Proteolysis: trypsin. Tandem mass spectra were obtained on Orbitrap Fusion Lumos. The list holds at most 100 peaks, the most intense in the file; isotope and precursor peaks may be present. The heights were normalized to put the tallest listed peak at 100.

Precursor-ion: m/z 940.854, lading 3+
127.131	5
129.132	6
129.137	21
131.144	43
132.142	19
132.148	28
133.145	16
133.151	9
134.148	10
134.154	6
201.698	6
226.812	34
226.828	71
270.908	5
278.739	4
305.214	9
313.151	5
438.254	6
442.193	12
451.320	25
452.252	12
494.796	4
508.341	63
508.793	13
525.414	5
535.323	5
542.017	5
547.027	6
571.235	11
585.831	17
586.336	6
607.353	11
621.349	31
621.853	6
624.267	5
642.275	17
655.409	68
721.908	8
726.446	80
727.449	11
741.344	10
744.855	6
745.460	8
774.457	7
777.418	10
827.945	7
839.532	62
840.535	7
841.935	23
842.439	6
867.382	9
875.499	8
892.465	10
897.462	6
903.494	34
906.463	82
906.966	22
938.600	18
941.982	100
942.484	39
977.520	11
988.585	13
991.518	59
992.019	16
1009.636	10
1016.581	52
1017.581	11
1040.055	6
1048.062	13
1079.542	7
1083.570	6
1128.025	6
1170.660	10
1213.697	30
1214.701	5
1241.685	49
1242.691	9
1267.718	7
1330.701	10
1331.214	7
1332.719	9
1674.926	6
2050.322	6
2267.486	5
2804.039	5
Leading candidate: [+304.2071]-RQANELPGAPSQEEAVIAFGK[+304.2071] [very high, 99%]
Chemical formula: C112[13C]14H204N30[15N]4O38; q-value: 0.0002; Residues whose order the peaks leave open: R1-N4, P7-G8, P10-Q12
Matched peaks:
ion	m/z
reporter	127.13
reporter	129.13
reporter	129.14
reporter	131.14
reporter	132.14
reporter	132.15
reporter	133.15
reporter	133.15
reporter	134.15
reporter	134.15
intact tag	305.21
int PSQ	313.15
int PSQE	442.19
y1	451.32
b5^2	452.25
y2	508.34
b6^2	508.79
int PSQEE	571.24
b8^2	585.83
b8^2 13C	586.34
b9^2	621.35
b9^2 13C	621.85
int PSQEEA	642.28
y3	655.41
y4	726.45
y4 13C	727.45
b4	774.46
b12^2	777.42
y5	839.53
y5 13C	840.54
b13^2	841.94
b13^2 13C	842.44
a5	875.50
b14-18^2	897.46
b5	903.49
b14^2	906.46
b14^2 13C	906.97
y6	938.60
a6	988.59
b16^2	991.52
b16^2 13C	992.02
y7	1009.64
b6	1016.58
b6 13C	1017.58
b17^2	1048.06
b18^2	1083.57
b8	1170.66
a9	1213.70
a9 13C	1214.70
b9	1241.69
b9 13C	1242.69
y9	1267.72